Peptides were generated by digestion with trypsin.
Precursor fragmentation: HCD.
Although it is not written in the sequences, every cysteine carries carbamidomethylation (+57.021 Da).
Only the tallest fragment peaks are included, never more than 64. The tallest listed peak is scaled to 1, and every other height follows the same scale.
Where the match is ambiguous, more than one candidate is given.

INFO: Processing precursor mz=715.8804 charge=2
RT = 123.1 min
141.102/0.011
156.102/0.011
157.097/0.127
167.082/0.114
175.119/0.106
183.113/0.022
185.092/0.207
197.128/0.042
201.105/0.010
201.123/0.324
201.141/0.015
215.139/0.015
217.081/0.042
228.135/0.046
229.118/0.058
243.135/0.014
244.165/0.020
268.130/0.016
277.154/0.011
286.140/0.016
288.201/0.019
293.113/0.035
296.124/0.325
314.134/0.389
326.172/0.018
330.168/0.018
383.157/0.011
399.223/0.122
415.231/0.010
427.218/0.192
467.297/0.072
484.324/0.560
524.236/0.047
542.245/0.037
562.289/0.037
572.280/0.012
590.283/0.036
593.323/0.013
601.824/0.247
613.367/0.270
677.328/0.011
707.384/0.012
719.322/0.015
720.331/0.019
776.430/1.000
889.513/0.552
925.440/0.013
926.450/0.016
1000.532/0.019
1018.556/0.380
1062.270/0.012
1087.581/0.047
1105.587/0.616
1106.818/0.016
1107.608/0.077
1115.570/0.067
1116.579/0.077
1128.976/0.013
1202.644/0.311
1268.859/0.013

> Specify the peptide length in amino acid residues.
12 residues long.

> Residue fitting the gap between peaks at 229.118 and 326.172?
A residue mass of 97.053, that of proline (P), matches the observed gap of 97.054.

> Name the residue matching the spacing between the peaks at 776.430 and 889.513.
A residue mass of 113.084, that of leucine or isoleucine (L/I), matches the observed gap of 113.083.

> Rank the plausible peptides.
DLPSEIYEPVIR
Posterior probability: 99%

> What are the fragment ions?
int(PS-CO) 157.097
int(PS-H2O) 167.082
y1 175.119
int(PS) 185.092
int(PV) 197.128
a2 201.123
int(EI-CO) 215.139
int(SE) 217.081
b2 229.118
int(EI) 243.135
int(IY) 277.154
y2 288.201
int(YE) 293.113
int(PSE-H2O) 296.124
int(PSE) 314.134
b3 326.172
int(SEI) 330.168
int(LPSE) 427.218
y4-NH3 467.297
y4 484.324
b5-H2O 524.236
b5 542.245
int(PSEIY) 590.283
y10++ 601.824
y5 613.367
int(PSEIYE) 719.322
y6 776.430
y7 889.513
y8 1018.556
y9-H2O 1087.581
y9 1105.587
y10 1202.644

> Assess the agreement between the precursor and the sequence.
The deviation from the calculated m/z of 715.8799 is +0.7 ppm.

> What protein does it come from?
NolG efflux transporter (B9G79_10045, A0A1Z3N8S7, Bdellovibrio bacteriovorus), residues 118 to 129.

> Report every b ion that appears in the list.
b2, b3 and b5.

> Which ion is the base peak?
m/z 776.430: y6, the last 6 residues (YEPVIR), charge 1+.